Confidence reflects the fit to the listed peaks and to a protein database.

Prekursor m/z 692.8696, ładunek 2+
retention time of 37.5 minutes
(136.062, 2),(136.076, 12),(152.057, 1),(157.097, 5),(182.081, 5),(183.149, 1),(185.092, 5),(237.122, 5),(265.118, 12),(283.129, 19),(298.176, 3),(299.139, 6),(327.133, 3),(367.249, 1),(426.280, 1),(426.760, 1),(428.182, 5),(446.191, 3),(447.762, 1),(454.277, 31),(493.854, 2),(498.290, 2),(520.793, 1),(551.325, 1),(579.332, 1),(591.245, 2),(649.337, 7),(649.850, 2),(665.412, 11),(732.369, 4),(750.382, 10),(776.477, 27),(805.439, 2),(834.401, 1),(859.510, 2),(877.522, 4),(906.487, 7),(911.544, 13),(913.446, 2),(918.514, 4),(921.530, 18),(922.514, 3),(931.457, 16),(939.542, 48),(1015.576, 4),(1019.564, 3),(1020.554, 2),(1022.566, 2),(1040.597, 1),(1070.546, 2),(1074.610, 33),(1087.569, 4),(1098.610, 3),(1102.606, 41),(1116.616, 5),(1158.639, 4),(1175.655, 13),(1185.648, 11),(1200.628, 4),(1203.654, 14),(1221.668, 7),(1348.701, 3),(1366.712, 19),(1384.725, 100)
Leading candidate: SPIRPPKYYTY (0.99)
Modified residues: none | Precursor mass error: +4.3 ppm | Backbone bonds with an ion: 8 of 10 | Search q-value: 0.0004 | Protein: Prolyl endopeptidase-like (PREPL, Q4J6C6) | Position in protein: 410-420 | Protein's organism: Homo sapiens
Identified fragments:
imm Y 136.076
a(2) 157.097
y(1) 182.081
b(2) 185.092
y(2)-18 265.118
y(2) 283.129
b(3) 298.176
internal YY-28 299.139
internal YY 327.133
a(4) 426.280
y(3)-18 428.182
y(3) 446.191
b(4) 454.277
b(5) 551.325
y(4)-18 591.245
internal PPKYY 649.337
internal PPKYYT 750.382
b(7) 776.477
y(6) 834.401
a(8) 911.544
y(7)-18 913.446
b(8)-18 921.530
b(8)-17 922.514
y(7) 931.457
b(8) 939.542
a(9) 1074.610
b(9) 1102.606
a(10) 1175.655
b(10)-18 1185.648
b(10) 1203.654
precursor 1384.725

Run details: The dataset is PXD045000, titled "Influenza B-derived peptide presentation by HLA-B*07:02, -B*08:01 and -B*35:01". Sample species: Homo sapiens. Recorded for this sample: strain: C1R.B*35:01; material: B-lymphoblastoid cells; genotype: transfected with HLA-B*35:01; treatment: uninfected; extract: HLA class I peptides immunopurified with W6/32 antibody; fraction: pool 6. The peptides went into the measurement without being digested by a protease. Mass spectrometer: Q Exactive.